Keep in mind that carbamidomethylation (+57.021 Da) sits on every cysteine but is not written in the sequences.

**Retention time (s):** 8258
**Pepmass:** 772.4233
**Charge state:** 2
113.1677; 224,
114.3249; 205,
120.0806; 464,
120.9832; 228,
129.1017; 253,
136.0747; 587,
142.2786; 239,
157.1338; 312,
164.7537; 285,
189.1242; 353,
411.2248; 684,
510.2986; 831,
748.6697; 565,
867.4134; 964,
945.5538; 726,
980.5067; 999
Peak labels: 189.1242 is y(2), 867.4134 is b(8), 980.5067 is b(9), 157.1338 is a(2), 136.0747 is imm Y
Sequence: AIDNPLQDIYLVGL
Chance of being right: 60%
Next best: none found
Observed mass: 1542.832 Da

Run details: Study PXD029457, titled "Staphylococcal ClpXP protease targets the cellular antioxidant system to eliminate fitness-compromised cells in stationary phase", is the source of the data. The sample was obtained from Staphylococcus aureus. The study asks how Staphylococcus aureus maintains population fitness in stationary phase after growth with excess glucose, proposing that acetate-induced protein damage triggers ClpXP-dependent cell death by degrading antioxidant capacity. Proteomes of a clpP mutant and wild type were compared in stationary phase, with three biological replicates per group. Proteolysis was carried out with trypsin. Instrument for these spectra: Orbitrap Fusion Lumos.